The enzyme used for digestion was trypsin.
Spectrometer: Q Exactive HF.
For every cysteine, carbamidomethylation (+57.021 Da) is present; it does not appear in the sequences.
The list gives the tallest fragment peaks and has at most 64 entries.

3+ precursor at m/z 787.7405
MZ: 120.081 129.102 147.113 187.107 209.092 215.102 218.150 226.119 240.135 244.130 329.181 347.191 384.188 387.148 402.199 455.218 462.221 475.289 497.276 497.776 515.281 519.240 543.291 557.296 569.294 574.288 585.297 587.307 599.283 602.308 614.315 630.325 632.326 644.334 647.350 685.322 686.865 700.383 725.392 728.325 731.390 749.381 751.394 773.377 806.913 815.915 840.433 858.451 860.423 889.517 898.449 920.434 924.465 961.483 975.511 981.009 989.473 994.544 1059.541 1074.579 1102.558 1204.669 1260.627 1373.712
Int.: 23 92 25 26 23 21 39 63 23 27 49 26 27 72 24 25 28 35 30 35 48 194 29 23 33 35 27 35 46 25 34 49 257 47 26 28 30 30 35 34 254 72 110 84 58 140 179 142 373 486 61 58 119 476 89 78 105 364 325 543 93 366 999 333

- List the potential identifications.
  DKGTLSEEKLGELTEVLGDEAK - very strong

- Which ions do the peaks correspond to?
  147.11: y(1)+ +K, 218.15: y(2)+ +A, 347.19: y(3)+ +E, 462.22: y(4)+ +D, 519.24: y(5)+ +G, 632.33: y(6)+ +L, 731.39: y(7)+ +V, 860.42: y(8)+ +E, 961.48: y(9)+ +T, 1074.58: y(10)+ +L, 1260.63: y(12)+ +GE, 1373.71: y(13)+ +L, 1059.54: y(20)++, 244.13: b(2)+ +DK, 402.20: b(4)+ +GT, 515.28: b(5)+ +L, 602.31: b(6)+ +S, 644.33: b(12)++, 751.39: b(14)++ +LT, 815.92: b(15)++ +E, 129.10: y(1)-H2O+, 329.18: y(3)-H2O+, 614.32: y(6)-H2O+, 226.12: b(2)-H2O+, 384.19: b(4)-H2O+, 497.28: b(5)-H2O+, 585.30: b(6)-NH3+, 806.91: b(15)-H2O++